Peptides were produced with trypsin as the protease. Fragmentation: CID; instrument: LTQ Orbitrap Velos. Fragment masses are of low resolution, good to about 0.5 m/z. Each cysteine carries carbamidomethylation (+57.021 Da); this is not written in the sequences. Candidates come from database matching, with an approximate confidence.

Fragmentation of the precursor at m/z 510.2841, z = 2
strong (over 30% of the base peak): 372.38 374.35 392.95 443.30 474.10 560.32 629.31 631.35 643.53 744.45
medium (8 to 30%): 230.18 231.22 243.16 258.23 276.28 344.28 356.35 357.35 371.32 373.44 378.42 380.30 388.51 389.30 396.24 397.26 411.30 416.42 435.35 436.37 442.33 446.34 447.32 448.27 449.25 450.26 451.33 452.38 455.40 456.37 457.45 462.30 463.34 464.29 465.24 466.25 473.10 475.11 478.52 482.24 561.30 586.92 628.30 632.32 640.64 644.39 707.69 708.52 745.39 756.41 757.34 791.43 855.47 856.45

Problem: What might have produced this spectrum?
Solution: QFLAWQVK
Assignment confidence: 0.99

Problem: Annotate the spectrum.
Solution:
258.23  b2-H2O
276.28  b2
371.32  b3-H2O
374.35  y3
442.33  b4-H2O
560.32  y4
561.30  y4 iso1
628.30  b5-H2O
631.35  y5
632.32  y5 iso1
744.45  y6
745.39  y6 iso1
756.41  b6-H2O
855.47  b7-H2O

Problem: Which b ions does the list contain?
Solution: b2.

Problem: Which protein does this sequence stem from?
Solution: Probable malate:quinone oxidoreductase 3 (mqo3, Q88IS4), residues 115 to 122.

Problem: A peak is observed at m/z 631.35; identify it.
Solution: mz=631.35; ion=y5; description=the last 5 residues (AWQVK), charge 1+